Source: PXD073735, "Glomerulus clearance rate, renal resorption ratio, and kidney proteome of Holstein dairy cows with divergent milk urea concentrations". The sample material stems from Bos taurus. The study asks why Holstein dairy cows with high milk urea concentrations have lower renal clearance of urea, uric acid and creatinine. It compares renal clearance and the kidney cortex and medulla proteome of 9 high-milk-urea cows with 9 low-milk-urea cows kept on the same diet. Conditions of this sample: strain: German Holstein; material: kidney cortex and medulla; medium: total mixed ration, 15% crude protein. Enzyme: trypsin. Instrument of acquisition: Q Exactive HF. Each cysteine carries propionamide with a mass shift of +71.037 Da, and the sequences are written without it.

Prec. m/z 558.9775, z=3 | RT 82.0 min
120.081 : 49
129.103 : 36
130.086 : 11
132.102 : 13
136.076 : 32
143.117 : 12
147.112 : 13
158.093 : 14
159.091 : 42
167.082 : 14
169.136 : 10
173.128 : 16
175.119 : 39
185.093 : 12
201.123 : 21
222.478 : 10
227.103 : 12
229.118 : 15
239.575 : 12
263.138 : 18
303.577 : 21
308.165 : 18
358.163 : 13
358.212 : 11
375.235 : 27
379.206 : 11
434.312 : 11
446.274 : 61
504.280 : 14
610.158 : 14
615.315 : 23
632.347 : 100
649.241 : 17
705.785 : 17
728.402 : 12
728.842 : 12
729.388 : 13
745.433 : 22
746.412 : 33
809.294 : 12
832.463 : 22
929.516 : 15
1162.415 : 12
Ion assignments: y1 +R (175.119); y3 +SI (375.235); y4 +A (446.274); y5 +W (632.347); y6 +L (745.433); y7 +S (832.463); y8 +P (929.516); b6 (746.412); y1-NH3 (158.093); y3-NH3 (358.212); b5-H2O (615.315); b5-H2O++ (308.165); b6-H2O (728.402); b6-NH3 (729.388); internal PS-H2O (167.082); internal SL-CO (173.128); internal PS (185.093); internal SL (201.123); internal LKDF (504.280); immonium F (120.081); immonium W (159.091)
Assignment: ELKDFLPSLWASIR, 99%
Mods: none | Formula: C79H123N19O21 | Calculated monoisotopic mass: 1673.9141 Da | Error: -2.0 ppm | Bonds covered: 7 of 13 | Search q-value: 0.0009